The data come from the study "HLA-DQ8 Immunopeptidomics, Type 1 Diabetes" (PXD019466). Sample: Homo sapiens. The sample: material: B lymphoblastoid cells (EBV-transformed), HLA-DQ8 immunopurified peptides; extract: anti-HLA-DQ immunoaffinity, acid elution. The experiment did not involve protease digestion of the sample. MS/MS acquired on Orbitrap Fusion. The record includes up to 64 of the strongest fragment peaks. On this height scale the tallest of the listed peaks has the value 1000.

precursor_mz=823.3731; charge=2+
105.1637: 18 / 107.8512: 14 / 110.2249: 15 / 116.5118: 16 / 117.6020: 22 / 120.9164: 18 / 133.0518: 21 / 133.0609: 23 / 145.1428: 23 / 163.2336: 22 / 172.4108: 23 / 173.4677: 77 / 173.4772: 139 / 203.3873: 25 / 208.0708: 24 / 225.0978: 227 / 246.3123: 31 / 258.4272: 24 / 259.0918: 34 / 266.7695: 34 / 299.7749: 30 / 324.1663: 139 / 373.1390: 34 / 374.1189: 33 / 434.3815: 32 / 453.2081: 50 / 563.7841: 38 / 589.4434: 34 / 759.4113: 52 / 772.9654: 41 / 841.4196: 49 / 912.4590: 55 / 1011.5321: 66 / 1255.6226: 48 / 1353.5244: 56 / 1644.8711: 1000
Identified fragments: {"y1 +N": 133.0609, "b2 +SH": 225.0978, "b3 +V": 324.1663, "b4 +E": 453.2081, "b7 +M[Oxidation]KL": 841.4196, "b8 +A": 912.4590, "b9 +V": 1011.5321, "b10^2 +D": 563.7841, "y3-H2O": 373.1390, "y3-NH3": 374.1189}
Candidate: SHVEM[Oxidation]KLAVDEEEN, 0.99
Modifications: oxidation on M5
Formula: C67H108N18O28S
Calculated monoisotopic mass: 1644.7301 Da
Mass error: +0.9 ppm
Explained intensity: 28%
Backbone bonds with an ion: 8 of 13
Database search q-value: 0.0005
Protein: Transferrin receptor protein 1 (TFRC, P02786)
Taxon: Homo sapiens
Measured neutral mass: 1644.732 Da
Residues whose order the peaks leave open: S1-H2, M5-L7